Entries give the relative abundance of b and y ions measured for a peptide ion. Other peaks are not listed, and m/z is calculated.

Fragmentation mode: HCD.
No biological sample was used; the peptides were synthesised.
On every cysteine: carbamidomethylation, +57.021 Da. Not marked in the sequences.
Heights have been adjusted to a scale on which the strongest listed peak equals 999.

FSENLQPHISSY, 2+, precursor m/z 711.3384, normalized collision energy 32
182.081 / 177 y(1);
269.113 / 165 y(2);
356.145 / 38 y(3);
364.150 / 58 b(3);
469.229 / 54 y(4);
472.745 / 5 y(8)++;
477.227 / 26 b(8)++;
478.193 / 134 b(4);
577.285 / 5 b(10)++;
591.277 / 142 b(5);
594.288 / 5 y(10)++;
606.288 / 260 y(5);
703.341 / 999 y(6);
719.336 / 59 b(6);
816.389 / 9 b(7);
831.400 / 93 y(7);
944.484 / 65 y(8);
953.448 / 29 b(8);
1058.526 / 94 y(9);
1066.532 / 13 b(9);
1153.564 / 14 b(10);
1187.569 / 72 y(10);
1240.596 / 5 b(11);
1274.601 / 77 y(11)

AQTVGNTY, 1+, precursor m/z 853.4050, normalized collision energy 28
200.103 / 657 b(2);
301.151 / 999 b(3);
397.172 / 121 y(3);
400.219 / 287 b(4);
454.193 / 147 y(4);
457.241 / 177 b(5);
553.262 / 566 y(5);
571.283 / 208 b(6);
654.309 / 658 y(6);
672.331 / 476 b(7);
782.368 / 32 y(7)

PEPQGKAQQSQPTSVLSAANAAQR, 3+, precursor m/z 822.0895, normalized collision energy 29
175.119 / 60 y(1);
227.103 / 478 b(2);
303.178 / 39 y(2);
324.155 / 19 b(3);
374.215 / 65 y(3);
445.252 / 67 y(4);
452.214 / 91 b(4);
509.235 / 35 b(5);
526.262 / 53 b(10)++;
559.295 / 166 y(5);
590.291 / 69 b(11)++;
630.332 / 294 y(6);
637.330 / 58 b(6);
638.818 / 14 b(12)++;
643.347 / 166 y(13)++;
689.341 / 23 b(13)++;
701.369 / 330 y(7);
708.367 / 41 b(7);
732.857 / 22 b(14)++;
782.392 / 37 b(15)++;
788.401 / 999 y(8);
836.426 / 44 b(8);
838.934 / 11 b(16)++;
901.485 / 752 y(9);
953.487 / 225 b(19)++;
964.485 / 46 b(9);
978.516 / 15 y(19)++;
1000.553 / 185 y(10);
1007.027 / 52 y(20)++;
1051.517 / 46 b(10);
1071.057 / 16 y(21)++;
1087.585 / 268 y(11);
1119.583 / 315 y(22)++;
1179.575 / 221 b(11);
1184.104 / 17 y(23)++;
1188.633 / 107 y(12);
1285.686 / 614 y(13);
1413.745 / 26 y(14);
1500.776 / 33 y(15);
1827.931 / 11 y(18)

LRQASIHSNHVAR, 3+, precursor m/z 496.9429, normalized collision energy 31
175.119 / 479 y(1);
241.645 / 146 y(4)++;
246.156 / 134 y(2);
342.183 / 265 y(6)++;
345.224 / 145 y(3);
403.735 / 330 b(7)++;
410.712 / 611 y(7)++;
447.251 / 148 b(8)++;
467.254 / 133 y(8)++;
482.283 / 302 y(4);
504.273 / 162 b(9)++;
556.320 / 201 b(5);
572.802 / 187 b(10)++;
596.326 / 438 y(5);
657.855 / 154 b(12)++;
669.404 / 911 b(6);
683.358 / 999 y(6)

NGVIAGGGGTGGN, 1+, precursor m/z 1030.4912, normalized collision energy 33
133.061 / 59 y(1);
172.072 / 272 b(2);
190.082 / 65 y(2);
247.104 / 102 y(3);
271.140 / 999 b(3);
348.151 / 161 y(4);
384.224 / 173 b(4);
405.173 / 109 y(5);
455.261 / 46 b(5);
462.194 / 83 y(6);
519.216 / 105 y(7);
576.237 / 267 y(8);
647.274 / 258 y(9)

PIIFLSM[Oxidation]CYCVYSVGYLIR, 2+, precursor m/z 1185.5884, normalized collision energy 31
175.119 / 153 y(1);
211.144 / 999 b(2);
324.228 / 915 b(3);
471.297 / 641 b(4);
584.381 / 112 b(5);
621.372 / 567 y(5);
720.440 / 138 y(6);
807.472 / 412 y(7);
970.536 / 442 y(8);
1069.604 / 160 y(9);
1229.635 / 392 y(10);
1392.698 / 155 y(11);
1552.729 / 304 y(12)

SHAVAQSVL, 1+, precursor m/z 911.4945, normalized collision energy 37
225.098 / 704 b(2);
231.170 / 7 y(2);
296.135 / 999 b(3);
395.204 / 230 b(4);
466.241 / 124 b(5);
594.299 / 37 b(6);
681.331 / 15 b(7)

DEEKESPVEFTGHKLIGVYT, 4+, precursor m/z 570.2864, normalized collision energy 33
120.066 / 999 y(1);
245.077 / 424 b(2);
283.129 / 597 y(2);
359.648 / 28 b(6)++;
374.119 / 95 b(3);
408.175 / 220 b(7)++;
502.214 / 35 b(4);
522.230 / 45 b(9)++;
544.809 / 74 y(10)++;
552.303 / 367 y(5);
618.343 / 73 y(11)++;
631.257 / 97 b(5);
682.864 / 139 y(12)++;
718.289 / 694 b(6);
732.398 / 53 y(13)++;
780.925 / 64 y(14)++;
914.410 / 85 b(8);
948.971 / 59 b(17)++;
998.505 / 46 b(18)++;
1043.453 / 76 b(9)

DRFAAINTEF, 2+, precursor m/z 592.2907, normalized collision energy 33
166.086 / 553 y(1);
272.135 / 38 b(2);
295.129 / 62 y(2);
337.685 / 18 b(6)++;
394.706 / 23 b(7)++;
419.204 / 28 b(3);
445.230 / 108 b(8)++;
490.241 / 129 b(4);
561.278 / 754 b(5);
674.362 / 999 b(6);
788.405 / 744 b(7);
889.453 / 326 b(8);
1018.495 / 339 b(9)

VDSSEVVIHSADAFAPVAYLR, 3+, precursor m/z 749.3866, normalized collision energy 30
175.119 / 52 y(1);
215.103 / 286 b(2);
288.203 / 22 y(2);
302.135 / 61 b(3);
359.716 / 417 y(6)++;
389.167 / 11 b(4);
395.235 / 50 y(7)++;
451.266 / 50 y(3);
518.209 / 62 b(5);
522.303 / 207 y(4);
617.278 / 57 b(6);
620.296 / 83 b(12)++;
621.372 / 108 y(5);
655.815 / 50 b(13)++;
709.365 / 145 y(13)++;
716.346 / 28 b(7);
718.425 / 999 y(6);
729.349 / 9 b(14)++;
764.868 / 11 b(15)++;
765.907 / 66 y(14)++;
789.462 / 248 y(7);
813.394 / 9 b(16)++;
815.441 / 61 y(15)++;
829.430 / 10 b(8);
864.975 / 75 y(16)++;
929.497 / 49 y(17)++;
936.530 / 120 y(8);
966.489 / 36 b(9);
973.013 / 40 y(18)++;
1007.567 / 79 y(9);
1016.529 / 181 y(19)++;
1074.042 / 112 y(20)++;
1122.594 / 75 y(10);
1124.558 / 23 b(11);
1193.631 / 61 y(11);
1239.585 / 38 b(12);
1280.663 / 100 y(12);
1310.622 / 103 b(13);
1417.722 / 69 y(13);
1457.691 / 36 b(14);
1528.728 / 45 b(15);
1530.806 / 29 y(14)

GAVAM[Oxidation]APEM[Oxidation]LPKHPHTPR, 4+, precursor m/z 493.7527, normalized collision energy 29
129.066 / 65 b(2);
175.119 / 21 y(1);
228.134 / 233 b(3);
255.643 / 17 y(4)++;
272.172 / 35 y(2);
299.171 / 57 b(4);
304.169 / 246 y(5)++;
323.851 / 12 y(8)+++;
372.699 / 40 y(6)++;
373.219 / 47 y(3);
410.557 / 14 y(10)+++;
446.207 / 15 b(5);
453.571 / 12 y(11)+++;
485.272 / 138 y(8)++;
485.922 / 601 y(12)+++;
509.601 / 576 y(13)+++;
510.278 / 166 y(4);
517.244 / 18 b(6);
541.815 / 49 y(9)++;
558.613 / 387 y(14)+++;
582.292 / 386 y(15)+++;
607.331 / 152 y(5);
615.315 / 113 y(16)+++;
615.332 / 113 y(10)++;
679.854 / 77 y(11)++;
728.380 / 999 y(12)++;
744.390 / 52 y(6);
763.898 / 545 y(13)++;
837.416 / 41 y(14)++;
969.538 / 52 y(8)

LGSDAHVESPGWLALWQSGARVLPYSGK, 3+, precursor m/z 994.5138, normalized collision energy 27
147.113 / 88 y(1);
171.113 / 27 b(2);
204.134 / 184 y(2);
291.166 / 311 y(3);
373.172 / 35 b(4);
444.209 / 79 b(5);
454.230 / 68 y(4);
551.282 / 999 y(5);
567.817 / 54 y(11)++;
581.268 / 519 b(6);
618.786 / 186 b(12)++;
631.846 / 68 y(12)++;
664.366 / 98 y(6);
675.328 / 228 b(13)++;
680.336 / 685 b(7);
710.846 / 420 b(14)++;
724.886 / 165 y(13)++;
763.435 / 35 y(7);
767.388 / 115 b(15)++;
781.428 / 89 y(14)++;
809.379 / 270 b(8);
816.946 / 101 y(15)++;
860.428 / 47 b(16)++;
873.489 / 64 y(16)++;
896.411 / 276 b(9);
924.457 / 27 b(17)++;
1043.565 / 421 y(19)++;
1047.595 / 86 y(10);
1087.081 / 221 y(20)++;
1110.053 / 56 b(21)++;
1134.627 / 186 y(11);
1151.603 / 526 y(21)++;
1159.587 / 97 b(22)++;
1201.137 / 305 y(22)++;
1216.130 / 468 b(23)++;
1236.564 / 90 b(12);
1262.685 / 181 y(12);
1269.666 / 159 y(23)++;
1346.188 / 62 b(25)++;
1349.648 / 40 b(13);
1420.686 / 50 b(14);
1448.765 / 163 y(13);
1533.770 / 40 b(15);
1561.849 / 51 y(14);
1632.886 / 72 y(15)

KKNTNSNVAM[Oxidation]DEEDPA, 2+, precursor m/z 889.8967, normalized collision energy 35
187.108 / 999 y(2);
257.197 / 23 b(2);
302.135 / 144 y(3);
371.240 / 15 b(3);
431.177 / 5 y(4);
443.741 / 5 b(8)++;
472.288 / 14 b(4);
479.259 / 16 b(9)++;
552.777 / 17 b(10)++;
586.331 / 32 b(5);
610.290 / 53 b(11)++;
673.363 / 22 b(6);
674.812 / 34 b(12)++;
739.333 / 26 b(13)++;
787.406 / 40 b(7);
796.846 / 126 b(14)++;
822.282 / 3 y(7);
845.373 / 5 b(15)++;
886.474 / 116 b(8);
893.319 / 6 y(8);
957.511 / 67 b(9);
1104.547 / 19 b(10);
1219.574 / 18 b(11);
1348.616 / 7 b(12);
1477.659 / 5 b(13)

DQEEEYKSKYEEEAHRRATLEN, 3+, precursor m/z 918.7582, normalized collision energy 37
133.061 / 937 y(1);
244.093 / 977 b(2);
373.135 / 464 b(3);
534.289 / 298 y(9)++;
598.810 / 293 y(10)++;
809.384 / 301 y(13)++;
873.432 / 332 y(14)++;
916.948 / 999 y(15)++;
980.995 / 369 y(16)++;
1062.527 / 404 y(17)++;
1127.048 / 228 y(18)++